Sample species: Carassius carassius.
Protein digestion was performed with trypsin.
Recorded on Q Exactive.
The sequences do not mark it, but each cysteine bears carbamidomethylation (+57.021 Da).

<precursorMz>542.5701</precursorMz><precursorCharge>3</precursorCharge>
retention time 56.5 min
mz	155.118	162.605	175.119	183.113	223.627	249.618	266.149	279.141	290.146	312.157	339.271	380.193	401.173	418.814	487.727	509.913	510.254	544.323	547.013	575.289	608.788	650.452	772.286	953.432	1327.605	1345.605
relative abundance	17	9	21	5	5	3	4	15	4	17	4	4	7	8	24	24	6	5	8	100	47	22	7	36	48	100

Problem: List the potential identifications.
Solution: S(+79.97)IELEHFDERDR
ID confidence: 99%

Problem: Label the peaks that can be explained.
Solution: y10 = 1345.605, y4 = 575.289, y10-H2O = 1327.605, y9++ = 608.788, b8-H3PO4 = 953.432, y7++ = 487.727, precursor-H3PO4+++ = 509.913, y1 = 175.119, b3-H3PO4 = 312.157, y4-H2O++ = 279.141, y3++ = 223.627, b2-H3PO4 = 183.113, y2 = 290.146, int(LEH) = 380.193